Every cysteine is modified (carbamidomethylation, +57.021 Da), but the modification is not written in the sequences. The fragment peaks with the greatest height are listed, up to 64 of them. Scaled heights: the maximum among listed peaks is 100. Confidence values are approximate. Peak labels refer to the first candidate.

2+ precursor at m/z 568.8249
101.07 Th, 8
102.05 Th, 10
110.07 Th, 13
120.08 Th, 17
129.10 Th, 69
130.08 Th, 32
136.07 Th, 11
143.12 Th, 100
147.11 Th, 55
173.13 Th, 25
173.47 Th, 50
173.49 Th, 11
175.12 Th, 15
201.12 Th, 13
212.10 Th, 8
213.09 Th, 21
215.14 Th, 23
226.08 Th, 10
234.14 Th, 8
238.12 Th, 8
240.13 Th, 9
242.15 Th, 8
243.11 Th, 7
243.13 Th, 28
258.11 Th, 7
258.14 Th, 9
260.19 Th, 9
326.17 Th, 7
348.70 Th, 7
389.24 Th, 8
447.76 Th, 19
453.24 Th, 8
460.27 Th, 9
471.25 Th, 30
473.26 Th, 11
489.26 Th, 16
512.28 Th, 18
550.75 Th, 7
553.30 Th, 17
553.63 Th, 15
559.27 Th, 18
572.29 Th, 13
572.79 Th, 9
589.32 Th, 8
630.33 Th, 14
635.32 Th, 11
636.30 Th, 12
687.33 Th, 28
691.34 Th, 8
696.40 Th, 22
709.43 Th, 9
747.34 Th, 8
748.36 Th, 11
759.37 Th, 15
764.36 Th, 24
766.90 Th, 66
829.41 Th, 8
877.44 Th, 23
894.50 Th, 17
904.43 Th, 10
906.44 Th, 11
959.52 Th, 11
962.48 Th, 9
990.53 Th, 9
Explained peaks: y1 147.11; y2 260.19; y6 709.43; y8 894.50; y8 2+ 447.76; y9 2+ 512.28; b2 243.13; b6 636.30; b7 764.36; b8 877.44; b9 990.53; y1-H2O 129.10; y1-NH3 130.08; b7-NH3 747.34; a2 215.14; imm Q 101.07; imm E 102.05; imm H 110.07
Peptide: LEANHAQLIK (0.99)
Calculated monoisotopic mass: 1135.6350 Da; Error: +0.3 ppm; Intensity explained: 34%; Cleavages seen: 7 of 9; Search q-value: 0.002; Source protein: Serum deprivation-response-like protein (ROHU_015593, A0A498NNQ1); Species: Labeo rohita; Residues the ladder does not order: A3-N4, H5-A6

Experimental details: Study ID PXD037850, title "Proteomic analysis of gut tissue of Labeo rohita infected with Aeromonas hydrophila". The specimen is from Labeo rohita. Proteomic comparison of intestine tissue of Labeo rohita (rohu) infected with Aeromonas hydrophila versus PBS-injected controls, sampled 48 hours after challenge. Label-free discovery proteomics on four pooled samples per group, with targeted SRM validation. Proteins were subjected to digestion with trypsin. Peptides were fragmented with HCD and the spectra were recorded on Orbitrap Fusion.